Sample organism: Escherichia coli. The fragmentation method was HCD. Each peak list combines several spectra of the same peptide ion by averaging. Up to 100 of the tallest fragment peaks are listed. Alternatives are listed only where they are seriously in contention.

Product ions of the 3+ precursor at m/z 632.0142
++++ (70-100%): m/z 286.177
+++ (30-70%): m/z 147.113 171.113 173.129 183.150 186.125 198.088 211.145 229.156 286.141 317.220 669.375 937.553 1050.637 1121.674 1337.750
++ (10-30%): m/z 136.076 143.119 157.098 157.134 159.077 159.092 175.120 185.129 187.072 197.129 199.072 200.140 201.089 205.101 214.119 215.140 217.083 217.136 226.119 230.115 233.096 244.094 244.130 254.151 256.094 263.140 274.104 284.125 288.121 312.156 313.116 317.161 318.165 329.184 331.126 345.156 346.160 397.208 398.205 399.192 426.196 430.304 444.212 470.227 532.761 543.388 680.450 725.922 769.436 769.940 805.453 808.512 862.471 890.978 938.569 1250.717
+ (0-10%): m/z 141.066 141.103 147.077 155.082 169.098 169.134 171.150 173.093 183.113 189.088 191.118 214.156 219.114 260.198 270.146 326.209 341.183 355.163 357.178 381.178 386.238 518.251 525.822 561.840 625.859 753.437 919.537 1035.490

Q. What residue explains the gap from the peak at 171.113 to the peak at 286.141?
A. The gap is 115.028, which matches aspartate (D), residue mass 115.027.

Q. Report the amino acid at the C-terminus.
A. Residue: lysine (K).

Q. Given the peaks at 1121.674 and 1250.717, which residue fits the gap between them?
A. Spacing 129.043 -> glutamate (E), residue mass 129.043.

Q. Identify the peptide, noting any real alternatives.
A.
1. LGDASLSEALEQHLLGLK (prob. 0.99)

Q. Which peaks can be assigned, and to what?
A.
m/z 147.113: y1
m/z 260.198: y2
m/z 317.220: y3
m/z 430.304: y4
m/z 543.388: y5
m/z 680.450: y6
m/z 808.512: y7
m/z 937.553: y8
m/z 1050.637: y9
m/z 525.822: y9^2
m/z 1121.674: y10
m/z 1250.717: y11
m/z 625.859: y11^2
m/z 1337.750: y12
m/z 669.375: y12^2
m/z 725.922: y13^2
m/z 769.436: y14^2
m/z 862.471: y16^2
m/z 890.978: y17^2
m/z 171.113: b2
m/z 286.141: b3
m/z 357.178: b4
m/z 444.212: b5
m/z 919.537: y8-H2O
m/z 143.119: a2
m/z 329.184: a4
m/z 244.094: int. GDA
m/z 256.094: int. DAS-H2O
m/z 274.104: int. DAS
m/z 288.121: int. SEA
m/z 331.126: int. GDAS
m/z 769.940: y14^2 M+1
m/z 938.569: y8 M+1

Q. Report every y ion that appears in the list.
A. y1, y2, y3, y4, y5, y6, y7, y8, y9, y10, y11, y12, y13, y14, y16 and y17.

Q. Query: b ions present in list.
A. b2, b3, b4 and b5.

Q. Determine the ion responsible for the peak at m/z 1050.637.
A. m/z 1050.637 represents y9, namely the last 9 residues (LEQHLLGLK), charge 1+.